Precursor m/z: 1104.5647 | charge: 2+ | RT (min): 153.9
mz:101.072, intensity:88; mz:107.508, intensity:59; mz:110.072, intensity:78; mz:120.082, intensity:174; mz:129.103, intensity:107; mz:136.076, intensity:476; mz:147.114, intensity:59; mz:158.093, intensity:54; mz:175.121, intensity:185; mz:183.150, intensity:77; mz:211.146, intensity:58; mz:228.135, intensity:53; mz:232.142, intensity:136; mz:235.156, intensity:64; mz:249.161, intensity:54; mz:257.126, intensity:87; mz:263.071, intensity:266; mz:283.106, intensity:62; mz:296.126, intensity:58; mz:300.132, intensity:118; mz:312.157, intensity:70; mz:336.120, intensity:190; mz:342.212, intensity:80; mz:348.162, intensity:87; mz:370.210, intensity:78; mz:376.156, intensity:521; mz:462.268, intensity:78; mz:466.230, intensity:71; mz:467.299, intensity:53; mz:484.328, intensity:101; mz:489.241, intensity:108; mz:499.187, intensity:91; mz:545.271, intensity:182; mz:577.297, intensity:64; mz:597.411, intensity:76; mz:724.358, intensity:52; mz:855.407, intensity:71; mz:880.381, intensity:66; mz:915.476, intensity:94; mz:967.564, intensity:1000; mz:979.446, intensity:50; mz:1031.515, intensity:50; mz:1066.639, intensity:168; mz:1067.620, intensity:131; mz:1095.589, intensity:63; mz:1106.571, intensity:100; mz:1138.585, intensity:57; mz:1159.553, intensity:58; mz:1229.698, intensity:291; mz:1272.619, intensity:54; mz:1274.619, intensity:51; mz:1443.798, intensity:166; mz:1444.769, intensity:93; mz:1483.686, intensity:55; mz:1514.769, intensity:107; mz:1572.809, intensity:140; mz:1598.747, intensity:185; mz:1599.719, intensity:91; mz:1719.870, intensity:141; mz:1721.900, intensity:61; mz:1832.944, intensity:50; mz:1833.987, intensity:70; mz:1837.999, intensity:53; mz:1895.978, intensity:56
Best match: M[Oxidation]DILFEDVYVPGSEIPVLR
How sure: fairly high
Modifications: oxidation on M1 | Theoretical neutral mass: 2207.1184 Da | Precursor mass error: -1.6 ppm | Cleavages seen: 11 of 18 | From protein: Pyruvate dehydrogenase E1 component subunit alpha (PDA1, Q5A0Z9) | Location: 363-381 | Taxon: Candida albicans | Observed mass: 2207.115 Da | Residues the ladder does not order: M1-D2, F5-E6, P11-E14, P16-L18
What each peak is:
mz,ion
120.082,immonium F
136.076,immonium Y
158.093,y1-NH3
175.121,y1
183.150,IP-CO internal
211.146,IP internal
263.071,b2
312.157,b3-CH4SO
348.162,a3
376.156,b3
467.299,y4-NH3
484.328,y4
489.241,b4
597.411,y5
880.381,b7
967.564,y9
979.446,b8
1066.639,y10
1229.698,y11
1443.798,y13

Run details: This sample is of Candida albicans origin. Recorded for this sample: material: isolated mitochondria; extract: FASP trypsin digest. The digest was prepared with trypsin. Data were collected with HCD fragmentation on LTQ Orbitrap Elite.